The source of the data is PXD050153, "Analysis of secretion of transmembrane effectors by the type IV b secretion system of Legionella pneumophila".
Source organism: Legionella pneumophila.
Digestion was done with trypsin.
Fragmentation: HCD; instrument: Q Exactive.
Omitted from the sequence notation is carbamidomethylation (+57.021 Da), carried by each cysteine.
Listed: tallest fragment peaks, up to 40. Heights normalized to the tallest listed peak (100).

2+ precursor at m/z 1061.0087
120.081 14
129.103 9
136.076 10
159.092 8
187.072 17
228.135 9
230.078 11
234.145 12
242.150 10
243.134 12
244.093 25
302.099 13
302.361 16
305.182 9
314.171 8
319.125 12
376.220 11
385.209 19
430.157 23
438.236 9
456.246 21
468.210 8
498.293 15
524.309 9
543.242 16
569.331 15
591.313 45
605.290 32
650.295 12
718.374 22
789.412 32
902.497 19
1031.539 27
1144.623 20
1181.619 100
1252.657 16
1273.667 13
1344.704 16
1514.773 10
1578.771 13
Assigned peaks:
129.103 y1-H2O
187.072 b2
228.135 internal IN
230.078 internal ND
234.145 y2
242.150 internal QL
243.134 internal EI
244.093 internal DQ
302.099 b3
305.182 y3
314.171 internal AEI
376.220 y4
430.157 b4
543.242 b5
605.290 y6
718.374 y7
789.412 y8
902.497 y9
1031.539 y10
1144.623 y11
1273.667 y12
1344.704 y13
1514.773 y15-CH4SO
1578.771 y15
Leading candidate: DADQLSM[Oxidation]AEIELAINDAASK (confident)
Modified residues: oxidation on M7
Elemental formula: C87H145N23O36S
Precursor error: +4.0 ppm
Intensity explained: 54%
Stretches of unproven order: D1-A2, S6-M7, N15-D16, S19-K20